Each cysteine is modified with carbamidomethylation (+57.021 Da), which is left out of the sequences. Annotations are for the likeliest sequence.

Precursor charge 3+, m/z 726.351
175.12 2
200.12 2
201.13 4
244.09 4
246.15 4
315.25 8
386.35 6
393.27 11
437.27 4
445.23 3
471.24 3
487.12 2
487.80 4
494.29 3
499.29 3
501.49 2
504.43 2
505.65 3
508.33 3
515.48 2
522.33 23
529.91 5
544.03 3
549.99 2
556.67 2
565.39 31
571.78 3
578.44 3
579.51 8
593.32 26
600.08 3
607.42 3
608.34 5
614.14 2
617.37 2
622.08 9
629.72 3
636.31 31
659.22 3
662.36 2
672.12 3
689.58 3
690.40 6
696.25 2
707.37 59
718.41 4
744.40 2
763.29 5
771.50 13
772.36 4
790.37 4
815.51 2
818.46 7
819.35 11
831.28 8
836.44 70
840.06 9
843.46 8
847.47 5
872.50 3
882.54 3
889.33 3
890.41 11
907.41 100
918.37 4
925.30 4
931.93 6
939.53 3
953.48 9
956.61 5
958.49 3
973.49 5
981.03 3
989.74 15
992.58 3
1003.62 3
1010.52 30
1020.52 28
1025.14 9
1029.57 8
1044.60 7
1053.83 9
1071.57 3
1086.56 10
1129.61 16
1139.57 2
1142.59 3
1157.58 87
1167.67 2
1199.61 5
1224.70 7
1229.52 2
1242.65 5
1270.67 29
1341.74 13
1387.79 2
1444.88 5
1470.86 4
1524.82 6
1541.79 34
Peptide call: no confident match

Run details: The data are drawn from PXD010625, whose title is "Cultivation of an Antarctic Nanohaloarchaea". The sample: run type: fraction series; organism: Candidatus Nanohaloarchaeum antarcticus with Halorubrum lacusprofundi (enrichment co-culture); material: cells (whole cell protein extract); extract: SDS-PAGE gel slice, in-gel trypsin digest; fraction: gel slice 95-175 kDa. The protease here was trypsin. The instrument used was Orbitrap Fusion Lumos. Fragments were measured at unit resolution, so match them within 0.5 m/z.